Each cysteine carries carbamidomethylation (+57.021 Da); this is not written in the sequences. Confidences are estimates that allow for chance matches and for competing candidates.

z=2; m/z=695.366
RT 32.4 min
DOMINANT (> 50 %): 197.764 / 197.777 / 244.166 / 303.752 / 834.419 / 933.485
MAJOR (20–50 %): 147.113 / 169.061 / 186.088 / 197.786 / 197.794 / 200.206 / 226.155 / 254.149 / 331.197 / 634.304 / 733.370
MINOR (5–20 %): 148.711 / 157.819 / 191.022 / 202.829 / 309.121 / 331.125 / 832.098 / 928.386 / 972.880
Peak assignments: y1 +K = 147.113, y2 +P = 244.166, y3 +S = 331.197, y6 +SSE = 634.304, y7 +V = 733.370, y8 +T = 834.419, y9 +V = 933.485, b2 +GQ = 186.088, y2-H2O = 226.155, b2-NH3 = 169.061
Candidate sequences:
* GQGTLVTVSSESPK - 99%
Modified residues: none
Elemental formula: C58H100N16O23
Calculated monoisotopic mass: 1388.7147 Da
Explained intensity: 50%
Species: Equus caballus
Precursor neutral mass: 1388.717 Da
Specificity: one end was not made by the enzyme
Residues whose order the peaks leave open: G1-Q2, G3-L5, S9-E11

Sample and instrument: The sample was prepared from Equus caballus. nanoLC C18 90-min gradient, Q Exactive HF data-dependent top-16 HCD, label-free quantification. Sample conditions: material: dental pulp of cheek tooth; extract: guanidine hydrochloride extract. Protease used: trypsin. Spectrometer: Q Exactive HF.